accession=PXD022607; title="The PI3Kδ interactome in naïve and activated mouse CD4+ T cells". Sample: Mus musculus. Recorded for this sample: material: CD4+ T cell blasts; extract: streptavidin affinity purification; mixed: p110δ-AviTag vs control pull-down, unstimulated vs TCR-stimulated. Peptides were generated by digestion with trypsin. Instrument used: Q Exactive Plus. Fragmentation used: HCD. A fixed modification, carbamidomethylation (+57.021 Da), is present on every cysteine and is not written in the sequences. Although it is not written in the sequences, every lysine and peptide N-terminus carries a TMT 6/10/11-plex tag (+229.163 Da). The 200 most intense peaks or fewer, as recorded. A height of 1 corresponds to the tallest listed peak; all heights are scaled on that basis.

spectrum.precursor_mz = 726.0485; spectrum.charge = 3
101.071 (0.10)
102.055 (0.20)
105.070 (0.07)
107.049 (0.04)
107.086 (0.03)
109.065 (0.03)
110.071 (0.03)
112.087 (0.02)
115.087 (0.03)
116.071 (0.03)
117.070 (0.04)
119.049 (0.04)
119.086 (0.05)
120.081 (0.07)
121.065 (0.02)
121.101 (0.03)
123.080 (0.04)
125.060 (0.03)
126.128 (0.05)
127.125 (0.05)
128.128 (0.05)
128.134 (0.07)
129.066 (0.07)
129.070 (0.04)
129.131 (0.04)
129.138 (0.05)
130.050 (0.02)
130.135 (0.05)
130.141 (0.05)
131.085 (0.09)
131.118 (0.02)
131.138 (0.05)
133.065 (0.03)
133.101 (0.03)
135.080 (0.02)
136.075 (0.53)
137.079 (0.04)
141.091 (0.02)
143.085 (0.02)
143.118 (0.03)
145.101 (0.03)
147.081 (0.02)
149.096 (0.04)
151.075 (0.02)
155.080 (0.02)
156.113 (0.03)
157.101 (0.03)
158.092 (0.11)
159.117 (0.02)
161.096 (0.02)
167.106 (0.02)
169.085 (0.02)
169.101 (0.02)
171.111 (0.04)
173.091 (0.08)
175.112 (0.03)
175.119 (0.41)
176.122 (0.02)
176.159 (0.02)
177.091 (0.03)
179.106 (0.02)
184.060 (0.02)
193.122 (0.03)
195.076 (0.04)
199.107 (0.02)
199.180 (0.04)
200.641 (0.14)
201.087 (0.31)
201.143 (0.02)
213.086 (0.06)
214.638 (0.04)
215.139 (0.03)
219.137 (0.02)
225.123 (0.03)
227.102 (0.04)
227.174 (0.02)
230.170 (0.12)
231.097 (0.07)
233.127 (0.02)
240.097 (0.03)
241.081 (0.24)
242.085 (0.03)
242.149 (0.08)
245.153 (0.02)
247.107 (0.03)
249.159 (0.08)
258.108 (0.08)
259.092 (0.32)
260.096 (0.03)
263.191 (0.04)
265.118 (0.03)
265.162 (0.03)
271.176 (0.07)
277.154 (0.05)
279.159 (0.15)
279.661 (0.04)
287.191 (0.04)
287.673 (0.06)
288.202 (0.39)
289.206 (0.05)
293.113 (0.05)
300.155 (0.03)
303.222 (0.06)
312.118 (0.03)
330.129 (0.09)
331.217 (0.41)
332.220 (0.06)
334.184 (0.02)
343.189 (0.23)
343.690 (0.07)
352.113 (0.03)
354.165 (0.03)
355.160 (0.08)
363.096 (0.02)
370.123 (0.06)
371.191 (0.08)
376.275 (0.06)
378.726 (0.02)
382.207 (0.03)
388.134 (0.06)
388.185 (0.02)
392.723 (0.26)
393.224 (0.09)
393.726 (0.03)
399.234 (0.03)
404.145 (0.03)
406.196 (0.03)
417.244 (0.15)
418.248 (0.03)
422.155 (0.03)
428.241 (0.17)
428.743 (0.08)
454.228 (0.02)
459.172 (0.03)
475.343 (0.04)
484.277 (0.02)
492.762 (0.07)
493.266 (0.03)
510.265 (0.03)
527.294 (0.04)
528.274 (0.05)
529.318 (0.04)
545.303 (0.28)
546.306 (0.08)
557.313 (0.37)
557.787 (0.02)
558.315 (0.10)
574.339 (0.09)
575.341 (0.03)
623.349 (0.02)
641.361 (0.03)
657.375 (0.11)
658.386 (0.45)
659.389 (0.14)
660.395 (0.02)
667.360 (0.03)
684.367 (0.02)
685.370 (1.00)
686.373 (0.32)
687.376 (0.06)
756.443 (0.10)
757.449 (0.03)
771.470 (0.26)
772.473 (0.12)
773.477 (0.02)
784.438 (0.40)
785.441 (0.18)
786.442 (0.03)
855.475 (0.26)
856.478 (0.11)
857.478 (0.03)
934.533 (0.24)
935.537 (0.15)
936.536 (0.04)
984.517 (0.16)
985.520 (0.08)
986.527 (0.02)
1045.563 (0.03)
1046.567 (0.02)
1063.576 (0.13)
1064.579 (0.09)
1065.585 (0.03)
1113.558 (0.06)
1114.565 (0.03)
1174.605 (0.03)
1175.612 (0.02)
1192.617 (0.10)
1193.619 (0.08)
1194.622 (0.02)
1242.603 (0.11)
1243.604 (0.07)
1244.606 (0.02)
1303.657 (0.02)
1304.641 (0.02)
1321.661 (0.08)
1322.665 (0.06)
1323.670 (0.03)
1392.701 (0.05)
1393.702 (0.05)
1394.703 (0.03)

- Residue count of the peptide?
  The peptide is 16 residues long.

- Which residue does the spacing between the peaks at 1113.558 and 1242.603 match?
  The match is glutamate (E): gap 129.045, residue mass 129.043.

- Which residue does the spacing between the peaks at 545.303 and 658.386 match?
  It works out to 113.083, which fits leucine or isoleucine (L/I) (residue mass 113.084).

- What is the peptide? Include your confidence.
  {"TPEQVAEEEYLLQELR": 0.99}

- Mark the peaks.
  y1+	175.12
y2+	288.20
y3+	417.24
y4+	545.30
y5+	658.39
y6+	771.47
y7+	934.53
y8+	1063.58
y9+	1192.62
y10+	1321.66
y11+	1392.70
b1+	331.22
b3+	557.31
b4+	685.37
b5+	784.44
b6+	855.48
b7+	984.52
b8+	1113.56
b9+	1242.60
y1-NH3+	158.09
y2-NH3+	271.18
y3-H2O+	399.23
y4-H2O+	527.29
y4-NH3+	528.27
y5-NH3+	641.36
y8-H2O+	1045.56
y9-H2O+	1174.61
y10-H2O+	1303.66
y10-NH3+	1304.64
b4-H2O+	667.36
a1+	303.22
a3+	529.32
a4+	657.38
a5+	756.44
internal VA-CO	143.12
internal VA	171.11
internal AE-CO	173.09
internal PE-CO	199.11
internal LL-CO	199.18
internal AE	201.09
internal PE	227.10
internal LL	227.17
internal EE-CO	231.10
internal EQ-H2O	240.10
internal EE-H2O	241.08
internal LQ	242.15
internal YL-CO	249.16
internal EQ	258.11
internal EE	259.09
internal EY-CO	265.12
internal YL	277.15
internal EY	293.11
internal VAE	300.16
internal AEE-H2O	312.12
internal AEE	330.13
internal PEQ	355.16
internal EEE-H2O	370.12
internal LQE	371.19
internal EEE	388.13
internal EYL-H2O	388.19
internal EEY-H2O	404.15
internal EYL	406.20
internal EEY	422.16
internal PEQV	454.23
internal AEEE	459.17
internal LLQE	484.28
imm Q	101.07
imm E	102.06
imm R-NH3	112.09
imm Y	136.08
cleaved tag	230.17
tag reporter	126.13
tag reporter	127.13
tag reporter	128.13
tag reporter	128.13
tag reporter	129.13
tag reporter	129.14
tag reporter	130.14
tag reporter	130.14
tag reporter	131.14
imm Y isotope	137.08
y1+ isotope	176.12
internal EE-H2O isotope	242.09
internal EE isotope	260.10
y2+ isotope	289.21
b1+ isotope	332.22
y3+ isotope	418.25
y4+ isotope	546.31
b3+ isotope	558.32
y5+ isotope	659.39
y5+ 2nd isotope	660.40
b4+ isotope	686.37
b4+ 2nd isotope	687.38
a5+ isotope	757.45
y6+ isotope	772.47
y6+ 2nd isotope	773.48
b5+ isotope	785.44
b5+ 2nd isotope	786.44
b6+ isotope	856.48
b6+ 2nd isotope	857.48
y7+ isotope	935.54
y7+ 2nd isotope	936.54
b7+ isotope	985.52
b7+ 2nd isotope	986.53
y8-H2O+ isotope	1046.57
y8+ isotope	1064.58
y8+ 2nd isotope	1065.59
b8+ isotope	1114.57
y9-H2O+ isotope	1175.61
y9+ isotope	1193.62
y9+ 2nd isotope	1194.62
b9+ isotope	1243.60
b9+ 2nd isotope	1244.61
y10+ isotope	1322.67
y10+ 2nd isotope	1323.67
y11+ isotope	1393.70
y11+ 2nd isotope	1394.70

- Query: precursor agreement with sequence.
  The calculated m/z is 726.0493, so the error is -1.2 ppm.

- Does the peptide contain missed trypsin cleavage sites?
  Count: 0.